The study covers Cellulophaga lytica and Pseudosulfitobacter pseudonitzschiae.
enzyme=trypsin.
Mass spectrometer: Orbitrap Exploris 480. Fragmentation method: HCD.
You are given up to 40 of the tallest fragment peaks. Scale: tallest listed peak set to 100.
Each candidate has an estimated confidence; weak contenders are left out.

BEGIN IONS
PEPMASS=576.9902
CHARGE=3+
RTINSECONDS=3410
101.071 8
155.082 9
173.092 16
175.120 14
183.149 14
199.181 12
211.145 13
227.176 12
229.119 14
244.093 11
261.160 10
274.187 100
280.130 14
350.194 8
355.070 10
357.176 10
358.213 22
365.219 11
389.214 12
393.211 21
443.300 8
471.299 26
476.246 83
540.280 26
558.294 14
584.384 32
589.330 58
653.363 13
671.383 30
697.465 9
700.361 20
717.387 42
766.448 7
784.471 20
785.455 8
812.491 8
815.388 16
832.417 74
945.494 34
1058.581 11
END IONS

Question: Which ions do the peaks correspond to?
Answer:
- 274.187: y2
- 476.246: y4
- 832.417: y7
- 589.330: y5
- 717.387: y6
- 945.494: y8
- 584.384: internal PLFLL
- 671.383: b6
- 471.299: internal PLFL
- 540.280: b5-H2O
- 358.213: internal PLF
- 393.211: b4-H2O
- 700.361: y6-NH3
- 784.471: b7
- 173.092: a2
- 815.388: y7-NH3
- 280.130: b3-H2O
- 175.120: y1
- 229.119: internal LD
- 558.294: b5
- 183.149: internal PL-CO
- 653.363: b6-H2O
- 211.145: internal PL
- 227.176: internal LL
- 199.181: internal LL-CO
- 389.214: y3
- 1058.581: y9
- 244.093: internal DQ
- 261.160: internal LF
- 357.176: internal LDQ
- 697.465: internal PLFLLL
- 350.194: y6-H2O^2+
- 101.071: immonium Q
- 766.448: b7-H2O

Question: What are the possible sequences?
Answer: EAPLFLLLDQLSDVR
ID confidence: 0.99

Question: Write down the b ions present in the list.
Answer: b5, b6 and b7.

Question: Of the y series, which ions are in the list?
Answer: y1, y2, y3, y4, y5, y6, y7, y8 and y9.